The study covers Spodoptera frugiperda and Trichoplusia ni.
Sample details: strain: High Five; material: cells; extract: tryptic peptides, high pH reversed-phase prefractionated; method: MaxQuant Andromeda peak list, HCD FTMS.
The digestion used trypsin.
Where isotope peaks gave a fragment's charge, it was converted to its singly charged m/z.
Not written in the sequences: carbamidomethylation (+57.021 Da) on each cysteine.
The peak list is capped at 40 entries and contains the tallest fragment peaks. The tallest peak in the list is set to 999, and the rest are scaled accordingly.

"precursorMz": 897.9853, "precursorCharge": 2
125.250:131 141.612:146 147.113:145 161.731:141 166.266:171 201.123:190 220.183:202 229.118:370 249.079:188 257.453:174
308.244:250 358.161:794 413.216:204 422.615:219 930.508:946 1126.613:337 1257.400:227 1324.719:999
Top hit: LDEIPTPVPTWGLQTK (0.90)
Modified residues: none
Share of listed intensity explained: 65%
Backbone bonds with an ion: 6 of 15
Neutral mass: 1793.956 Da
Order taken from the database: L1-D2, P5-T6, P7-V8, P9-T15
Explained peaks: y1 +K at 147.113, y8 at 930.508, y10 +PV at 1126.613, y12 +PT at 1324.719, b2 +LD at 229.118, b3 +E at 358.161, a2 at 201.123